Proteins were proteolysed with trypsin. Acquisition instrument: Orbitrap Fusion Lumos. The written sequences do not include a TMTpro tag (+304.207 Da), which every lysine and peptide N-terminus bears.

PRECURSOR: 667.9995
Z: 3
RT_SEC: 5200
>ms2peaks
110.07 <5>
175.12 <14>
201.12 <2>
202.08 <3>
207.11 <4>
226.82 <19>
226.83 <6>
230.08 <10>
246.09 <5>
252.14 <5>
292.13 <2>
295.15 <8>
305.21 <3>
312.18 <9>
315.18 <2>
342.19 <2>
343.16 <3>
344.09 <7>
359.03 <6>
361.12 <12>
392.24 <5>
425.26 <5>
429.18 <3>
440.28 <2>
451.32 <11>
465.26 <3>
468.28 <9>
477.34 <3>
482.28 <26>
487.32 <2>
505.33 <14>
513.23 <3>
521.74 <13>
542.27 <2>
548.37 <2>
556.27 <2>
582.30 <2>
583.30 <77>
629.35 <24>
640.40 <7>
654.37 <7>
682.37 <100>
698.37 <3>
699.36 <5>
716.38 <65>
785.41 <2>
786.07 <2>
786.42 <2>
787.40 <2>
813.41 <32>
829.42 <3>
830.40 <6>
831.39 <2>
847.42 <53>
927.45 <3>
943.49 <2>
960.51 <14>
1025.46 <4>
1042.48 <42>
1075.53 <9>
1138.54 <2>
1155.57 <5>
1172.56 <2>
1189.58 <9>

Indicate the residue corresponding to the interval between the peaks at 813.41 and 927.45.
The match is asparagine (N): gap 114.04, residue mass 114.04.

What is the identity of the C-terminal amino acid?
Arginine, R.

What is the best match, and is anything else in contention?
- YDVMNDLMSFGIHR (prob. 0.99)

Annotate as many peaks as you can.
110.07: imm H, 175.12: y1, 202.08: internal-ND-28, 230.08: internal-ND, 246.09: internal-MN, 292.13: internal-SFG, 295.15: y2-17, 305.21: cleaved tag, 312.18: y2, 315.18: y5^2, 343.16: internal-NDL, 361.12: internal-MND, 425.26: y3, 440.28: a1, 465.26: y4-17, 468.28: b1, 482.28: y4, 583.30: b2, 629.35: y5, 654.37: a3, 682.37: b3, 698.37: y6-18, 699.36: y6-17, 716.38: y6, 785.41: a4, 813.41: b4, 829.42: y7-18, 830.40: y7-17, 847.42: y7, 927.45: b5, 943.49: y8-17, 960.51: y8, 1025.46: b6-17, 1042.48: b6, 1075.53: y9, 1138.54: b7-17, 1155.57: b7, 1172.56: y10-17, 1189.58: y10